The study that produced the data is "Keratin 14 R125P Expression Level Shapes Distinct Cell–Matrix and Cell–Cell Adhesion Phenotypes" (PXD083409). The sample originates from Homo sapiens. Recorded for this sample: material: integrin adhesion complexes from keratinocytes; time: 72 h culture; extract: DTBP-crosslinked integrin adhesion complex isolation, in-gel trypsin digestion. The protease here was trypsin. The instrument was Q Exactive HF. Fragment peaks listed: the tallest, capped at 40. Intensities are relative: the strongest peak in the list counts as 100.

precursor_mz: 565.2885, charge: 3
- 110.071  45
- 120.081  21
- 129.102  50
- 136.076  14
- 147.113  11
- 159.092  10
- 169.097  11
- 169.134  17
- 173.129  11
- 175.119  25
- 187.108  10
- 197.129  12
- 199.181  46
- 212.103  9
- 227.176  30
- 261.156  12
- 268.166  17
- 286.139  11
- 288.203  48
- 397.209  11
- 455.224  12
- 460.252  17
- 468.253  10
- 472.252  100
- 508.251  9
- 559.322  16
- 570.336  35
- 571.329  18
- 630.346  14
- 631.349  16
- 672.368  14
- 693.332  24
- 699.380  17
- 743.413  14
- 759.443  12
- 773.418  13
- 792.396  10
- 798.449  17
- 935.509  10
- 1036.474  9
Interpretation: AHAVEGQVEDVVGN[+0.9840]LR, probability 99%
Chemical formula: C71H116N22O26
Cleavages seen: 9 of 15
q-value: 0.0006
Measured neutral mass: 1692.844 Da
Order not fixed by the main ion series: A1-E5, G6-Q7, G13-N14
Peak annotations: 110.071 is imm. H | 175.119 is y1 | 286.139 is internal-VEG | 288.203 is y2 | 460.252 is y4 | 508.251 is b5 | 559.322 is y5 | 693.332 is b7 | 773.418 is y7 | 792.396 is b8 | 1036.474 is b10